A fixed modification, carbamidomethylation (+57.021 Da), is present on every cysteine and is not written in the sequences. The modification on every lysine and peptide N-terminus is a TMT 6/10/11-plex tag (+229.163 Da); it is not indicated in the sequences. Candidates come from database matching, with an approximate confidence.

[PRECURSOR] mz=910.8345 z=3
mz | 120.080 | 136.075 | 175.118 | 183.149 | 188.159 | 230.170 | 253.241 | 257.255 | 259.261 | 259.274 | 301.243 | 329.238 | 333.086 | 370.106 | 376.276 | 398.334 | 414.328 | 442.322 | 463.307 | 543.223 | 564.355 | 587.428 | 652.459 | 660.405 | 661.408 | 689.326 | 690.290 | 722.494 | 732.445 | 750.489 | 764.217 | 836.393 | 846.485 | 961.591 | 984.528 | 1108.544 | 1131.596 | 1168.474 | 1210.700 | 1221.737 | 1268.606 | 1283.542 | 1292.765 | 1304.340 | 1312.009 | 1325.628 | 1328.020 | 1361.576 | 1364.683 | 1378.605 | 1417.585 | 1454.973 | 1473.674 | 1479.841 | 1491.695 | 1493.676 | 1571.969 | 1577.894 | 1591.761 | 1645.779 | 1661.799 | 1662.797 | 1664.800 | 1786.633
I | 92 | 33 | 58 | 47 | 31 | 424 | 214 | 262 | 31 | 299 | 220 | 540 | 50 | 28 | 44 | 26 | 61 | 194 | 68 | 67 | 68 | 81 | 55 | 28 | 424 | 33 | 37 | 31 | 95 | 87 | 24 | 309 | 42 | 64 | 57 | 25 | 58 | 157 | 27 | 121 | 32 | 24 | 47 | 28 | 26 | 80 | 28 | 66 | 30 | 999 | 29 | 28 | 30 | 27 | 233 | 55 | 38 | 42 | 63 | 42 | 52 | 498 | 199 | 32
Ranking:
- KYPNIFAIGDCFNAPTSK, 99%
Chemical formula: C117[13C]12H199N26[15N]3O33S
Calculated mass: 2729.4819 Da
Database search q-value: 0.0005
Protein match: Sulfide:quinone oxidoreductase, mitochondrial (MGAL_10B058865, A0A8B6HA03)
Taxon: Mytilus galloprovincialis
Neutral mass: 2729.482 Da
What each peak is: 661.408: y4 | 230.170: whole tag | 1221.737: b6 | 732.445: y5 | 120.080: Imm-F | 750.489: b2 | 587.428: b1 | 1325.628: y10 | 564.355: y3 | 463.307: y2 | 961.591: b4 | 1292.765: b7 | 376.276: y1 | 1577.894: b10 | 846.485: y6 | 136.075: Imm-Y | 1268.606: y9 | 722.494: a2

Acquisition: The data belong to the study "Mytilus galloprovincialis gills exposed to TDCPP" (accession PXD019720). The sample material stems from Mytilus galloprovincialis. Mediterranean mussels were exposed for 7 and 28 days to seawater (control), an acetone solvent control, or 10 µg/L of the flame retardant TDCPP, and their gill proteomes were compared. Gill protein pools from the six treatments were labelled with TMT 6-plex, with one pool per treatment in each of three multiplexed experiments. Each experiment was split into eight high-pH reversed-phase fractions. Sample conditions: run type: fraction series; material: gills; mixed conditions: control, solvent control (acetone) and TDCPP 10 µg/L at 7 and 28 days; extract: high pH reversed-phase peptide fraction; fraction: fraction 8. Protease for the digest: trypsin. Instrument: LTQ Orbitrap Elite.